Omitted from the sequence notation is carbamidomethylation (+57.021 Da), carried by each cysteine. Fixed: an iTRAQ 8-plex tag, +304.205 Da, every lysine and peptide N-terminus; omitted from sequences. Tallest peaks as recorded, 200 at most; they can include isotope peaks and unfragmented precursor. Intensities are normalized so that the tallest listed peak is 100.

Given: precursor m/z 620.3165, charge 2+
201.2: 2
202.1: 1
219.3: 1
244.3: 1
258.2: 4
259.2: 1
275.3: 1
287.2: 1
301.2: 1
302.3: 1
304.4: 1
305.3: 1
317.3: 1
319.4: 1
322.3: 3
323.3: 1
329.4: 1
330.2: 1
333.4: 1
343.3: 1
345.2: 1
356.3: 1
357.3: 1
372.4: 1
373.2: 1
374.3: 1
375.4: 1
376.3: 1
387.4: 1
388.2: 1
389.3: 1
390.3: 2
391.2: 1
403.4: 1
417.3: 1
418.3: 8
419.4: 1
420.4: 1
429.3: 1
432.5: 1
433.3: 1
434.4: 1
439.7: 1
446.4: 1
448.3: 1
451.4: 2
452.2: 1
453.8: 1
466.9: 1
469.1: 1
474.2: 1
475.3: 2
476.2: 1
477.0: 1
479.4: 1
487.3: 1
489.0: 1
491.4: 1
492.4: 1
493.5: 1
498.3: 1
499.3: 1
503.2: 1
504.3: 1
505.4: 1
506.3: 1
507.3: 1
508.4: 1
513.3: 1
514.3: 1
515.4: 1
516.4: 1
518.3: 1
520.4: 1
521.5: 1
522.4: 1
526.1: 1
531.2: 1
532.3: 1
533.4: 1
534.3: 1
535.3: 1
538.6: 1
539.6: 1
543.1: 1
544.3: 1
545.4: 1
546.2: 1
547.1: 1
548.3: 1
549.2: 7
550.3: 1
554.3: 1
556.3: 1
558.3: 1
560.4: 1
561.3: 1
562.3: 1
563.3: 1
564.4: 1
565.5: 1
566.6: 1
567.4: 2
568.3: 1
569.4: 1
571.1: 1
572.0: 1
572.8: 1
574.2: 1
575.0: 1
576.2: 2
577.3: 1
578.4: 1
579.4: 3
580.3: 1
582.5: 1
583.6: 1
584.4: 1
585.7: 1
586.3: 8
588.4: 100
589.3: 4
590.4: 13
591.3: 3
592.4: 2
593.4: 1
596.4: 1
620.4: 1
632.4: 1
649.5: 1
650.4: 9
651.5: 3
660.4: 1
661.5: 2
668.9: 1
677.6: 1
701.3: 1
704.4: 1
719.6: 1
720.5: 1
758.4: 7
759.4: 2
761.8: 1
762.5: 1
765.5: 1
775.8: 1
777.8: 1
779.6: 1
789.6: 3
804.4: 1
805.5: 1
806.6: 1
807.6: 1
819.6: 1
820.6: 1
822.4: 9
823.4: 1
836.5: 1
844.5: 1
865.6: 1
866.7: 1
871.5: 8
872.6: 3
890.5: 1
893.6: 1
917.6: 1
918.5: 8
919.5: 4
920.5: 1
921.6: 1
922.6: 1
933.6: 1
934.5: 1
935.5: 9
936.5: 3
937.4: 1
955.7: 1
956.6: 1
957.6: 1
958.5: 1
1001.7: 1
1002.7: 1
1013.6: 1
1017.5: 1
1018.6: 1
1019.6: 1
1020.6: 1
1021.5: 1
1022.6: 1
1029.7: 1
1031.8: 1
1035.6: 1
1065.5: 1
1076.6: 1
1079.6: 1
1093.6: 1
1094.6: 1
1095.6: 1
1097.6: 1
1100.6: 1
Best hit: LGDAQEM[Oxidation]R
ID confidence: 99%
Competing matches: none close
Precursor mass error: -3.8 ppm
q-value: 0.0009
Protein: Vesicle amine transport 1-like (Vat1l, M0R3N4)
Precursor neutral mass: 1238.618 Da
Order taken from the database: G2-D3, M7-R8
Identified fragments: 322.3 y2, 451.4 y3, 579.4 y4, 650.4 y5, 822.4 y7, 418.3 b1, 590.4 b3, 789.6 b5, 918.5 b6, 390.3 a1, 419.4 b1 M+1, 452.2 y3 M+1, 580.3 y4 M+1, 591.3 b3 M+1, 651.5 y5 M+1, 823.4 y7 M+1, 919.5 b6 M+1

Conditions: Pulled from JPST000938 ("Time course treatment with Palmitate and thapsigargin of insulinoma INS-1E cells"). The origin of the sample is Rattus rattus. The protease here was trypsin. Data were collected with CID fragmentation on LTQ Orbitrap Velos. Fragment masses are of low resolution, good to about 0.5 m/z.